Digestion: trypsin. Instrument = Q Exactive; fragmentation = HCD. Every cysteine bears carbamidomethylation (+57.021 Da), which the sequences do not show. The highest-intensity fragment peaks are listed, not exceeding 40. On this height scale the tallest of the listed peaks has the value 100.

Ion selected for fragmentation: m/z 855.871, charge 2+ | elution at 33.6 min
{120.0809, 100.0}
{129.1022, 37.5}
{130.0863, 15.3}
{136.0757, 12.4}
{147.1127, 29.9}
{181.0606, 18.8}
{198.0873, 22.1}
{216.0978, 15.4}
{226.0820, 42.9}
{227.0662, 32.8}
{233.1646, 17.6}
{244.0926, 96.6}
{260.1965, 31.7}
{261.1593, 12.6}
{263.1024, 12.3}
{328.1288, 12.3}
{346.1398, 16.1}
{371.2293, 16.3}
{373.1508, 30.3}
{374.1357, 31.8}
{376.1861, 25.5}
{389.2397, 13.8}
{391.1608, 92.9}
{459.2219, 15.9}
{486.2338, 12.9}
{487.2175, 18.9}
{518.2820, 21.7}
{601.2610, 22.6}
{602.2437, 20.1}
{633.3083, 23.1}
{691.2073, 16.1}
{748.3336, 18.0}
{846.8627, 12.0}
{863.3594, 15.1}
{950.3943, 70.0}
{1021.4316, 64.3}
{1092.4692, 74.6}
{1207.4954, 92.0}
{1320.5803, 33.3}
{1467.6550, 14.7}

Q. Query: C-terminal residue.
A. K, that is, lysine.

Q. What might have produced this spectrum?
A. QDFLDAASDDDEEIK
Match probability: 99%

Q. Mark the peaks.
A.
  120.08 Imm-F
  129.10 y1-H2O
  130.09 y1-NH3
  147.11 y1
  216.10 a2
  226.08 b2-H2O
  227.07 b2-NH3
  233.16 int FL-CO
  244.09 b2
  260.20 y2
  261.16 int FL
  263.10 int DF
  371.23 y3-H2O
  373.15 b3-H2O
  374.14 b3-NH3
  376.19 int DFL
  389.24 y3
  391.16 b3
  486.23 b4-H2O
  487.22 b4-NH3
  518.28 y4
  601.26 b5-H2O
  602.24 b5-NH3
  633.31 y5
  748.33 y6
  846.86 p-H2O++
  863.36 y7
  950.39 y8
  1021.43 y9
  1092.47 y10
  1207.50 y11
  1320.58 y12
  1467.66 y13

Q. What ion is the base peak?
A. The peak at m/z 120.0809 is Imm-F: the immonium ion of phenylalanine.

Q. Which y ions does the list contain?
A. y1, y2, y3, y4, y5, y6, y7, y8, y9, y10, y11, y12 and y13.

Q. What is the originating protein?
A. Ribosome hibernation promoting factor (raiA, C7G8P2), residues 105 to 119.

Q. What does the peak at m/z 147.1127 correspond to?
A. m/z 147.1127 is y1: the last residue (K), charge 1+.